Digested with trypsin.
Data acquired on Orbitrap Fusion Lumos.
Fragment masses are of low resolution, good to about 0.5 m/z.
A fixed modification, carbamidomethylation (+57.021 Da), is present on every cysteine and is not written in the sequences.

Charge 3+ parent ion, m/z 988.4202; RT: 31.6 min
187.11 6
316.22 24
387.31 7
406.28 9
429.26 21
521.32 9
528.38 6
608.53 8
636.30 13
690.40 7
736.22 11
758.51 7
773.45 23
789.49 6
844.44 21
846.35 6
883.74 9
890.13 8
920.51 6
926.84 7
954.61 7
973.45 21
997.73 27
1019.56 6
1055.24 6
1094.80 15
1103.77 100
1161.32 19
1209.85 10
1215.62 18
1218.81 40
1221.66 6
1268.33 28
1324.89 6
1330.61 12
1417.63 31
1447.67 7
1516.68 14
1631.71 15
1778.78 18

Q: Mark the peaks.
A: {"406.28": "y3", "521.32": "y4", "636.30": "y5", "773.45": "y6", "387.31": "y6++", "844.44": "y7", "973.45": "y8", "1215.62": "y10", "608.53": "y10++", "1330.61": "y11", "1417.63": "y12", "1516.68": "y13", "1631.71": "y14", "1778.78": "y15", "890.13": "y15++", "997.73": "y17++", "1055.24": "y18++", "1103.77": "y19++", "736.22": "y19+++", "1161.32": "y20++", "1218.81": "y21++", "1268.33": "y22++", "1324.89": "y23++", "883.74": "y23+++", "926.84": "y24+++", "187.11": "b2", "316.22": "b3", "429.26": "b4", "528.38": "b5", "758.51": "b7", "1447.67": "b13", "1094.80": "y19-H2O++", "1209.85": "y21-H2O++"}

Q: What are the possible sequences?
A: ADELVDDPDSKFDVSDLEEAHDDACR
Match confidence: 99%

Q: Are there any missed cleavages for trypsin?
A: The peptide has 1, after K11.

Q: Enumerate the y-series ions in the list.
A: y3, y4, y5, y6, y7, y8, y10, y11, y12, y13, y14, y15, y17, y18, y19, y20, y21, y22, y23 and y24.

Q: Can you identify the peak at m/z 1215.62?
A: The signal at m/z 1215.62 is annotated y10: the last 10 residues (LEEAHDDACR), charge 1+.

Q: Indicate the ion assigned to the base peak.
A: That's y19++ at m/z 1103.77, in other words the last 19 residues (PDSKFDVSDLEEAHDDACR), charge 2+.